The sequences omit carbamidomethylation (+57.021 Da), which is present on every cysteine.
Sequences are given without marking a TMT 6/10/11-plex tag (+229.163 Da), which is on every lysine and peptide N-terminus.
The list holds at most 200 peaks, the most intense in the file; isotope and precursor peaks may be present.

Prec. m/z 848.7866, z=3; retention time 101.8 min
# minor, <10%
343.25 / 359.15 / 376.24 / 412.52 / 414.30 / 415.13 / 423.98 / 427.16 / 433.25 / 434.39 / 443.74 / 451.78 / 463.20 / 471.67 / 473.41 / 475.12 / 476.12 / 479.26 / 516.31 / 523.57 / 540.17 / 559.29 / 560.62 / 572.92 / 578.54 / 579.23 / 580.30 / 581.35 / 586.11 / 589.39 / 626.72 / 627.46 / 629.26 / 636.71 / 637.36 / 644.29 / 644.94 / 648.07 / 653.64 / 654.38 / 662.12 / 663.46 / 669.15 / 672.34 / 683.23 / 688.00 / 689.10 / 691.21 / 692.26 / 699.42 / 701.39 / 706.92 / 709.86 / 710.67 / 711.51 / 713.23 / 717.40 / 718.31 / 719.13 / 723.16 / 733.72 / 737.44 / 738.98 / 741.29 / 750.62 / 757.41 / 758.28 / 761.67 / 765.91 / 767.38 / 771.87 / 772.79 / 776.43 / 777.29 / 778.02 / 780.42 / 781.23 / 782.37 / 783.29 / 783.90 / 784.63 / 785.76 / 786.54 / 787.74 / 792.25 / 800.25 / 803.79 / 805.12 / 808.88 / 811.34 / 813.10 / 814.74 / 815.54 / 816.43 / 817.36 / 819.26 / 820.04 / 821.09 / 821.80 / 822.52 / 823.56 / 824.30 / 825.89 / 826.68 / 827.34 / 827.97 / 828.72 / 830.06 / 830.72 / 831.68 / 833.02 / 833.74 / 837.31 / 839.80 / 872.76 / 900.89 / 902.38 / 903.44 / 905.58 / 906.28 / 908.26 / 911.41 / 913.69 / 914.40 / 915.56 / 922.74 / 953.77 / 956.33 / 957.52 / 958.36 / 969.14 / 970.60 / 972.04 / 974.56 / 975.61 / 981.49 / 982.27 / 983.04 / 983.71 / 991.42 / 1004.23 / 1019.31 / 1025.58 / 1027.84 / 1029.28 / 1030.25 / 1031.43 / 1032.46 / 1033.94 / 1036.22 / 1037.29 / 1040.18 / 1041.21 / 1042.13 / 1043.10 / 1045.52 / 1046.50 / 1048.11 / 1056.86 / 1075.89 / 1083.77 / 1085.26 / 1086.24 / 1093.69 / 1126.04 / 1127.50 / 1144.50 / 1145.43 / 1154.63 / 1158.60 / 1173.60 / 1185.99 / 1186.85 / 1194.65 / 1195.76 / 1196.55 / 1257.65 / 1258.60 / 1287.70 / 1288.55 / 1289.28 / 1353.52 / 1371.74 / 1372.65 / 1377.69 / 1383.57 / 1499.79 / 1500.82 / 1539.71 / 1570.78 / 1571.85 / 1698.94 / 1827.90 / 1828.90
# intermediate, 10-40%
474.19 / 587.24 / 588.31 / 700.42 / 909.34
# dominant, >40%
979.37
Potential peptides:
  EDLIW[Oxidation]ELLNQAQEHFGK: 0.90
Formula: C110[13C]8H180N26[15N]2O34 | Calculated monoisotopic mass: 2543.3426 Da | Precursor mass error: -1.8 ppm | Intensity explained: 50% | Bonds covered: 12 of 16 | Protein: Serotransferrin (TF, P02787) | Residues: 279-295 | Species: Homo sapiens
Peaks accounted for:
y1: 376.24
y2: 433.25
y3: 580.30
y4: 717.40
y6: 974.56
y7: 1045.52
y9++: 644.29
y11++: 757.41
y14++: 979.37
y15++: 1036.22
b2: 474.19
b4: 700.42
b6: 1031.43
b7: 1144.50
b10++: 750.62
b14++: 983.04
y12-H2O++: 813.10
b3 or y8++: 587.24
y2 iso1: 434.39
b2 iso1: 475.12
y3 iso1: 581.35
b4 iso1: 701.39
y4 iso1: 718.31
y6 iso1: 975.61
b6 iso1: 1032.46
y7 iso1: 1046.50

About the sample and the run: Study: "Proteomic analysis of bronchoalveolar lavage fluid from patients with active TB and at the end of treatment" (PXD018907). Sample species: Homo sapiens. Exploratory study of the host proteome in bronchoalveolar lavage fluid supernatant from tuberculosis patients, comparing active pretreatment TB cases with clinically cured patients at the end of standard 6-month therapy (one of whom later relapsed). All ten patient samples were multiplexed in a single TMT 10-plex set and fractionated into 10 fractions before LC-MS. Experimental condition: material: bronchoalveolar lavage fluid supernatant; mixed groups: active TB pretreatment and end of treatment in one TMT set; extract: albumin and IgG depleted, C18 StageTip fractionated peptides; fraction: fraction 7. Peptides were produced with trypsin as the protease. Tandem mass spectra were obtained on Orbitrap Fusion Lumos by means of CID fragmentation. Fragment masses are of low resolution, good to about 0.5 m/z.